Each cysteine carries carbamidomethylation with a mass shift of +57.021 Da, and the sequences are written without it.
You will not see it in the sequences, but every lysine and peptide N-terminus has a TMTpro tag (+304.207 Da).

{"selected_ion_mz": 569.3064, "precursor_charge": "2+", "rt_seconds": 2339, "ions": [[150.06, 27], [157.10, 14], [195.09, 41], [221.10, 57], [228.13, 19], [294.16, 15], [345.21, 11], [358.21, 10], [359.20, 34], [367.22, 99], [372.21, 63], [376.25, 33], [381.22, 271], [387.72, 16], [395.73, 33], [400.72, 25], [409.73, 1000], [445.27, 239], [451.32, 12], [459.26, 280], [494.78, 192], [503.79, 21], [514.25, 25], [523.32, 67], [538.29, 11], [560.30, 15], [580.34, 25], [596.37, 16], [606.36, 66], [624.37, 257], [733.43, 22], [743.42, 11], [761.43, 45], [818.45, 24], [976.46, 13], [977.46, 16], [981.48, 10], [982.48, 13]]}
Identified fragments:
  150.06 y1
  221.10 y2
  514.25 y5
  376.25 b1
  523.32 b2
  624.37 b3
  761.43 b4
  381.22 b4^2
  818.45 b5
  409.73 b5^2
  459.26 b6^2
  494.78 b7^2
  606.36 b3-18
  743.42 b4-18
  372.21 b4-18^2
  400.72 b5-18^2
  596.37 a3
  733.43 a4
  560.30 parent-18^2
  157.10 int. GV
  195.09 int. HG
  228.13 int. GVA
  294.16 int. HGV
Match: AFTHGVAM (very high, 99%)
Modifications: only the fixed ones
Molecular formula: C45[13C]7H81N11[15N]2O13S
Mass error: +0.8 ppm
Matched intensity: 82%
Cleavages seen: 7 of 7
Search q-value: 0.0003
From protein: Gamma-adducin (Add3, Q9QYB5)
Measured neutral mass: 1136.598 Da

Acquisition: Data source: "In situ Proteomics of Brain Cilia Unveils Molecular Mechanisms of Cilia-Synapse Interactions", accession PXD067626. Organism(s): Mus musculus. Conditions of this sample: extract: streptavidin-enriched biotinylated proteins; fraction: fraction 7. Protease used: trypsin. The fragments were produced by HCD.